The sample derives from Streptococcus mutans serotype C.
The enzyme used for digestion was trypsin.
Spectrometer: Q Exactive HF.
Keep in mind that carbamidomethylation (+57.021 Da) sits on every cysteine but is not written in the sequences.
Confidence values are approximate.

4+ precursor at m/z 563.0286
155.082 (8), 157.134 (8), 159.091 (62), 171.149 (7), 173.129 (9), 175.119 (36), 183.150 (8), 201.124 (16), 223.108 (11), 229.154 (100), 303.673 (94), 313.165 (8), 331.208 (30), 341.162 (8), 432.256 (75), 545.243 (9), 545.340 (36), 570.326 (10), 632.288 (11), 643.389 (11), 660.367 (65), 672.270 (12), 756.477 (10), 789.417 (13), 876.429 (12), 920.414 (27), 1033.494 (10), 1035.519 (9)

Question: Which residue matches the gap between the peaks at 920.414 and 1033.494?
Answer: Measured gap 113.080 versus residue mass 113.084: a match to leucine or isoleucine (L/I).

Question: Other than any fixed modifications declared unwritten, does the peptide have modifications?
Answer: Negative.

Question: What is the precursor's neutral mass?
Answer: It comes to 2248.085 Da, via (m/z − 1.00728) × 4.

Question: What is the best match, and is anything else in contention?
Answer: CKPIYEELPGWSEDITGVR
Reliability: 99%

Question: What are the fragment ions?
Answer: y(1) = 175.12 | y(3) = 331.21 | y(4) = 432.26 | y(5) = 545.34 | y(6) = 660.37 | y(7) = 789.42 | y(8) = 876.43 | b(7) = 920.41 | b(8) = 1033.49 | internal-PG = 155.08 | internal-PGW = 341.16 | internal-PIYEE = 632.29 | imm(W) = 159.09

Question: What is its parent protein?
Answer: Adenylosuccinate synthetase (purA, Q8DW14), residues 366 to 384.

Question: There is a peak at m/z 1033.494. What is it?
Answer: m/z 1033.494 is labelled b(8), which refers to the first 8 residues (CKPIYEEL), charge 1+.

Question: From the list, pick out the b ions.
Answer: b7 and b8.